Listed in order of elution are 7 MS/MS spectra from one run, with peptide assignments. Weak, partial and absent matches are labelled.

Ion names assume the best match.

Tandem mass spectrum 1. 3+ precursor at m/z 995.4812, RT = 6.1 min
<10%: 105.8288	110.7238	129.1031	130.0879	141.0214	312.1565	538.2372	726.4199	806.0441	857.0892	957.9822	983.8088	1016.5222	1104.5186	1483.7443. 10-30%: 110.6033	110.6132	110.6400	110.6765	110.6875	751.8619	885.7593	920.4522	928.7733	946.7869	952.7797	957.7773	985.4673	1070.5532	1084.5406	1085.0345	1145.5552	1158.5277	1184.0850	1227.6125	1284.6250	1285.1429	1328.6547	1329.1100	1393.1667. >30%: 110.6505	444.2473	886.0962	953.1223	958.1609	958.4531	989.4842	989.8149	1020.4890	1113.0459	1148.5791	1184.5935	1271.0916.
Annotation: 444.2473 (y4), 726.4199 (y7 +GPK), 1070.5532 (y11), 920.4522 (y19²⁺), 1020.4890 (y21²⁺ +AE), 1084.5406 (y22²⁺ +K), 1113.0459 (y23²⁺ +G), 1148.5791 (y24²⁺ +A), 1184.0850 (y25²⁺ +A), 1227.6125 (y26²⁺ +S), 1284.6250 (y27²⁺ +N), 885.7593 (y28³⁺ +S), 928.7733 (y29³⁺ +E), 1145.5552 (b12), 751.8619 (b16²⁺), 1158.5277 (b25²⁺), 1271.0916 (b27²⁺ +PK), 129.1031 (y1-H2O), 130.0879 (y1-NH3), 312.1565 (b3-H2O), 989.4842 (precursor-H2O³⁺), 989.8149 (precursor-NH3³⁺), 886.0962 (y28³⁺+i), 1085.0345 (y22²⁺+i), 1184.5935 (y25²⁺+i)
Shortlist:
- ISESNSAAGKAEGSGRPAEDGESAGPKPAEK	probable
Modified residues: none | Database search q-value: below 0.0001 | From protein: PRC-barrel domain protein (DEACI_1394, A0A8S0XBC6) | Precursor neutral mass: 2983.422 Da

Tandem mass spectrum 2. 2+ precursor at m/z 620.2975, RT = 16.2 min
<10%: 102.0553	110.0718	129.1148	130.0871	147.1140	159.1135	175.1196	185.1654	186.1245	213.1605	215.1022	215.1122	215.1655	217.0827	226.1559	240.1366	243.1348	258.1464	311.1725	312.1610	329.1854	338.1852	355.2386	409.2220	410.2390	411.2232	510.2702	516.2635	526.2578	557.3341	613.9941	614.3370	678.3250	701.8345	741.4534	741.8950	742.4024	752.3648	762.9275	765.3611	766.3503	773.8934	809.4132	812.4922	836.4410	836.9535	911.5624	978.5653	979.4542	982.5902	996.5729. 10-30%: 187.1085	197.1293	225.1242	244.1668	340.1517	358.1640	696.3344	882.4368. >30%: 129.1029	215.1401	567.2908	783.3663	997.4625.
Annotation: 175.1196 (y1 +R), 338.1852 (y2 +Y), 409.2220 (y3 +A), 510.2702 (y4 +T), 567.2908 (y5 +G), 696.3344 (y6 +E), 783.3663 (y7 +S), 882.4368 (y8 +V), 997.4625 (y9 +D), 243.1348 (b2 +EL), 358.1640 (b3 +D), 678.3250 (y6-H2O), 765.3611 (y7-H2O), 979.4542 (y9-H2O), 225.1242 (b2-H2O), 340.1517 (b3-H2O), 526.2578 (b5-H2O), 102.0553 (a1), 215.1401 (a2), 159.1135 (internal VS-CO), 187.1085 (internal VS), 215.1022 (internal DV), 217.0827 (internal SE), 129.1148 (imm. R)
Shortlist:
- ELDVSEGTAYR	secure
Modified residues: none | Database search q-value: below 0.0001 | From protein: Bacterial regulatory s, gntR protein (DEACI_1973, A0A8S0Y3P3) | Precursor neutral mass: 1238.580 Da
Further peaks fit a co-eluting peptide: EKAVAALVVDPK, charge 2, m/z 620.37; its peaks: 147.1140 (y1), 244.1668 (y2), 258.1464 (b2), 329.1854 (b3), 557.3341 (y5), 741.4534 (y7), 812.4922 (y8), 911.5624 (y9), 996.5729 (b10)

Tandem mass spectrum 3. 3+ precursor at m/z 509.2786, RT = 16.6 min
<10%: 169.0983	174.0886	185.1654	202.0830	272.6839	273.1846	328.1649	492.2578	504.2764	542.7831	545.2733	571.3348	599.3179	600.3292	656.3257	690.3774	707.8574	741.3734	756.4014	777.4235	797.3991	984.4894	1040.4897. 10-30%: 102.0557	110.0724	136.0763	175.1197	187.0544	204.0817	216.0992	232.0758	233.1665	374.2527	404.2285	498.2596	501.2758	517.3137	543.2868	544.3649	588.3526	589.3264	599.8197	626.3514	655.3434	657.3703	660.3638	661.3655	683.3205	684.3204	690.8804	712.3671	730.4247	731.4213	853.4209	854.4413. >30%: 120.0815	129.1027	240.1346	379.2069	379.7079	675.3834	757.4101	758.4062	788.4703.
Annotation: 175.1197 (y1 +R), 374.2527 (y3 +AK), 544.3649 (y5 +GL), 272.6839 (y5²⁺), 730.4247 (y7 +GE), 683.3205 (b5), 853.4209 (b7 +LG), 102.0557 (imm. E), 120.0815 (imm. F), 136.0763 (imm. Y)
Shortlist:
- FSRYELGEGLAKR	secure
Modified residues: none | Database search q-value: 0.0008 | From protein: Elongation factor Ts (tsf, A0A8S0WQD7) | Precursor neutral mass: 1524.814 Da

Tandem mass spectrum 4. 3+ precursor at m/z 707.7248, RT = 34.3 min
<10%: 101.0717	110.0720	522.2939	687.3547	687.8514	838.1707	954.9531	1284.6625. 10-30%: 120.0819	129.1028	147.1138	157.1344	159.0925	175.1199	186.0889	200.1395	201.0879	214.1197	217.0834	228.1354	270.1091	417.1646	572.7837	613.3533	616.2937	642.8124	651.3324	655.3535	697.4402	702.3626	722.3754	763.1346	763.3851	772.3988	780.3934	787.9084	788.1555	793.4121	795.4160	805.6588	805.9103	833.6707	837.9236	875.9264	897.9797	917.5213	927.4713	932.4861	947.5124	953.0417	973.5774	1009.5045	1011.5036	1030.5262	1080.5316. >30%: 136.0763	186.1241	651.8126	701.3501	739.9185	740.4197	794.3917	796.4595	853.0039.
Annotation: 175.1199 (y1 +R), 739.9185 (y12²⁺), 796.4595 (y13²⁺ +L), 853.0039 (y14²⁺ +L), 917.5213 (y15²⁺ +E), 953.0417 (y16²⁺ +A), 217.0834 (b2 +DT), 417.1646 (b4 +AE), 270.1091 (b3-H2O), 101.0717 (imm. Q), 110.0720 (imm. H), 136.0763 (imm. Y), 740.4197 (y12²⁺+i)
Shortlist:
- DTAELLGIQHLLERPPYR	probable
Modified residues: none | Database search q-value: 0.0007 | From protein: ABC transporter (DEACI_1323, A0A8S0X4A8) | Precursor neutral mass: 2120.153 Da
Further peaks fit a co-eluting peptide: AGGRIPENPHDSAVWYADTAAEFEVK, charge 4, m/z 708.34; its peaks: 147.1138 (y1), 186.0889 (b3), 522.2939 (y4), 722.3754 (y6), 793.4121 (y7), 795.4160 (b8), 1080.5316 (y10)

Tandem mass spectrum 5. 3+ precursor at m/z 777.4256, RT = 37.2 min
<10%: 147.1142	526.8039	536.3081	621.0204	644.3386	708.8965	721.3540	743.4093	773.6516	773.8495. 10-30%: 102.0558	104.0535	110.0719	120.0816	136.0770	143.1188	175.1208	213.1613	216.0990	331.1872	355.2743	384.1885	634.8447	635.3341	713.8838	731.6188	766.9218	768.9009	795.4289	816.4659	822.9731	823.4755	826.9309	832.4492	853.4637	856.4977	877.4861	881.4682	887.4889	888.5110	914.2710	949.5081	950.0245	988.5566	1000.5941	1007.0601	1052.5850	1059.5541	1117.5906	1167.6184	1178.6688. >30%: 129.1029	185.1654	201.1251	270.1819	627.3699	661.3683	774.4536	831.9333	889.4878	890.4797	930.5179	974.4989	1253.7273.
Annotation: 175.1208 (y1 +R), 816.4659 (y7), 887.4889 (y8 +A), 1000.5941 (y9 +L), 1253.7273 (y12 +PGV), 627.3699 (y12²⁺), 708.8965 (y13²⁺ +Y), 831.9333 (y15²⁺ +MD), 881.4682 (y16²⁺ +V), 974.4989 (y18²⁺ +GE), 1059.5541 (y20²⁺ +GL), 213.1613 (b2 +VI), 270.1819 (b3 +G), 185.1654 (a2), 102.0558 (imm. E), 104.0535 (imm. M), 136.0770 (imm. Y)
Shortlist:
- VIGLGEVMDYPGVLAGKEDLVR	secure
Modified residues: none | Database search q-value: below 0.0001 | From protein: Adenine deaminase (ade, A0A8S0WR00) | Precursor neutral mass: 2329.255 Da
Further peaks fit a co-eluting peptide: SQSVKPPELVIKPVQNDMEVDIPEFLR, charge 4, m/z 777.67; its peaks: 216.0990 (b2), 661.3683 (y5), 774.4536 (y6), 889.4878 (y7), 988.5566 (y8), 1117.5906 (y9)

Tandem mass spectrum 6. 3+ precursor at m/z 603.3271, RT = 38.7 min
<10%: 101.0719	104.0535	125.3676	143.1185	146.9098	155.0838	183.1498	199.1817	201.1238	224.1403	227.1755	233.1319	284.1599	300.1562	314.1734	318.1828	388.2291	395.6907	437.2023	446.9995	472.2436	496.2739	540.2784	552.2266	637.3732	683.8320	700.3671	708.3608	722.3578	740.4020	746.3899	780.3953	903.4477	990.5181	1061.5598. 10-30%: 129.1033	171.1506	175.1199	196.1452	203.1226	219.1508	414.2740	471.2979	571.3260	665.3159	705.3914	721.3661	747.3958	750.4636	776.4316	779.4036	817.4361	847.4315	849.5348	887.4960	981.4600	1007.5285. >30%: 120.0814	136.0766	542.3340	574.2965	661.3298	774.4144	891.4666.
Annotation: 175.1199 (y1 +R), 388.2291 (y3 +NV), 574.2965 (y5 +GE), 661.3298 (y6 +S), 774.4144 (y7 +L), 887.4960 (y8 +L), 540.2784 (b6-H2O), 101.0719 (imm. Q), 136.0766 (imm. Y)
Shortlist:
- SSLQAAYSLLLSGENVR	probable
Modified residues: none | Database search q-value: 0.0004 | From protein: Uncharacterized protein (DEACI_0353, A0A8S0W4J8) | Precursor neutral mass: 1806.959 Da
Further peaks fit a co-eluting peptide: FGLMSPLAVDAYAGPGLK, charge 3, m/z 602.99; its peaks: 318.1828 (b3), 414.2740 (y4), 471.2979 (y5), 542.3340 (y6), 705.3914 (y7), 746.3899 (b7), 776.4316 (y8), 817.4361 (b8), 891.4666 (y9), 1061.5598 (y11)

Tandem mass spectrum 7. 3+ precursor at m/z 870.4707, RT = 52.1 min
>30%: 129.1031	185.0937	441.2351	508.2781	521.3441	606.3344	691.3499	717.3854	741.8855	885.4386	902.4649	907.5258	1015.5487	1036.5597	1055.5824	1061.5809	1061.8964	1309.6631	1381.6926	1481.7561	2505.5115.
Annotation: 521.3441 (y4), 907.5258 (y8), 1036.5597 (y9 +E), 1309.6631 (y12 +GDT), 1481.7561 (y14 +TA), 441.2351 (b4), 717.3854 (b6 +YL), 902.4649 (b8 +AN), 1015.5487 (b9 +L), 129.1031 (y1-H2O), 885.4386 (b8-NH3)
Shortlist:
- TPIEYLANLLTAGDTETVADVFKK	favoured
- PTIEYLANLLTAGDTETVADVFKK	outside chance
Precursor neutral mass: 2608.390 Da

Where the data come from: In terms of species, the sample is from Acididesulfobacillus acetoxydans. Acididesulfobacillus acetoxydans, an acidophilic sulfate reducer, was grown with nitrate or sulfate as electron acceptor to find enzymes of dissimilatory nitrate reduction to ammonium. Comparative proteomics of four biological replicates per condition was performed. Recorded for this sample: strain: DSM 29876; material: cells; medium: anoxic basal medium with glycerol and yeast extract; time: mid-exponential phase; treatment: nitrate as electron acceptor (20 mM nitrate). Digestion: trypsin. Fragmentation: HCD; instrument: Orbitrap Exploris 480.